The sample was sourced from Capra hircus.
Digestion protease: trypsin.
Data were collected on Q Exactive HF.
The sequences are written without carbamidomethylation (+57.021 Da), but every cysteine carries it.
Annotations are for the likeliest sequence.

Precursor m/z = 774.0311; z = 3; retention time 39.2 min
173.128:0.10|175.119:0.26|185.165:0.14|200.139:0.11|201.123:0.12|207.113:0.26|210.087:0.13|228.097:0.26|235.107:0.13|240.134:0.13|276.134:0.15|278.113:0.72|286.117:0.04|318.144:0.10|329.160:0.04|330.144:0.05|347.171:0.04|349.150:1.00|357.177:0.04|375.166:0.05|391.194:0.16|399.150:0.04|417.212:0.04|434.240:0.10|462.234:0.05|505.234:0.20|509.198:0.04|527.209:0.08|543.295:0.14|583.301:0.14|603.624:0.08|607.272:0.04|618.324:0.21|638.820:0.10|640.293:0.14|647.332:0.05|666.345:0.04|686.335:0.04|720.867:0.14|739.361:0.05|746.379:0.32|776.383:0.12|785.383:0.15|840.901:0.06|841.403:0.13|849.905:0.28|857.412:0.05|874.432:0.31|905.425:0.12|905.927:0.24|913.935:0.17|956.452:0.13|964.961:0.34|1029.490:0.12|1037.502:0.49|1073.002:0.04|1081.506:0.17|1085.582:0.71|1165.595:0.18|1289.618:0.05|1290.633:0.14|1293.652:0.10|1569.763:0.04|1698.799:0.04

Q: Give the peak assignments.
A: 175.12 is y1, 391.19 is y3, 505.23 is y4, 618.32 is y5, 746.38 is y6, 874.43 is y7, 1037.50 is y8, 1165.60 is y9, 583.30 is y9 2+, 1293.65 is y10, 647.33 is y10 2+, 720.87 is y11 2+, 1569.76 is y12, 785.38 is y12 2+, 1698.80 is y13, 849.91 is y13 2+, 913.94 is y14 2+, 1081.51 is y17 2+, 857.41 is y7-NH3, 638.82 is y10-NH3 2+, 776.38 is y12-H2O 2+, 840.90 is y13-H2O 2+, 841.40 is y13-NH3 2+, 905.43 is y14-NH3 2+, 1029.49 is y16-NH3 2+, 1073.00 is y17-NH3 2+, 228.10 is b3-H2O, 375.17 is b4-H2O, 956.45 is b16-H2O 2+, 207.11 is internal-SF-CO, 235.11 is internal-SF, 276.13 is internal-FQ, 905.93 is y14-NH3 2+ iso1

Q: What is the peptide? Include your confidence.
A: GTSFTQEEFQKYQQLNSER (99%)

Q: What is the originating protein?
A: Odorant-binding protein 4 (LOC102186944, A0A452F4D1), residues 136 to 154.

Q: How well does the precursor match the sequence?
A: Theory gives m/z 774.0329; the error is then -2.3 ppm.